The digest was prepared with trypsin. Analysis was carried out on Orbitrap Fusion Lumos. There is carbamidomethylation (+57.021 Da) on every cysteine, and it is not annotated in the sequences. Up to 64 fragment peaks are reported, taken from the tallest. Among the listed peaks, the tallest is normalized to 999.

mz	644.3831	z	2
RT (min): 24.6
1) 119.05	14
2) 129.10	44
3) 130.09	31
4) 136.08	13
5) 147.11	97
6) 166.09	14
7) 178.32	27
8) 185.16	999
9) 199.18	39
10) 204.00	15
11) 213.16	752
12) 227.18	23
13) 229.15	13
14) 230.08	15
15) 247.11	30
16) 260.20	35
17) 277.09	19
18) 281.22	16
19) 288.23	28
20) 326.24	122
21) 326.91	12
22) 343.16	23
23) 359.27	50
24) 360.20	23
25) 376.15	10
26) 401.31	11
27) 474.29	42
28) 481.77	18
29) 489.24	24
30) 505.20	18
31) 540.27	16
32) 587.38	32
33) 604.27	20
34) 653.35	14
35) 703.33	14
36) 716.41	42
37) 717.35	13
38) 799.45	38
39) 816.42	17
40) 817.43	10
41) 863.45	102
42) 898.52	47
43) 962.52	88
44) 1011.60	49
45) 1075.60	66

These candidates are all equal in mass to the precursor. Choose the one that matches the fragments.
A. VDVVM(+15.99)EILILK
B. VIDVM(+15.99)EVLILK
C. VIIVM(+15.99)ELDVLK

VIIVM(+15.99)ELDVLK, listed as C. Matched b and y ions per candidate: 2 for A, 5 for B and 12 for C.

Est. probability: 0.99
Marked peaks: y1+ = 147.11 | y2+ = 260.20 | y3+ = 359.27 | y4+ = 474.29 | y5+ = 587.38 | y6+ = 716.41 | y7+ = 863.45 | y8+ = 962.52 | y8++ = 481.77 | y9+ = 1075.60 | b2+ = 213.16 | b3+ = 326.24 | y1-H2O+ = 129.10 | y1-NH3+ = 130.09 | y7-CH4SO+ = 799.45 | y8-CH4SO+ = 898.52 | y9-CH4SO+ = 1011.60 | a2+ = 185.16 | int. II-CO = 199.18 | int. II = 227.18 | int. VM(+15.99) = 247.11 | int. M(+15.99)E = 277.09 | int. IVM(+15.99) = 360.20 | int. VM(+15.99)E = 376.15 | int. IVM(+15.99)E = 489.24 | int. M(+15.99)ELD = 505.20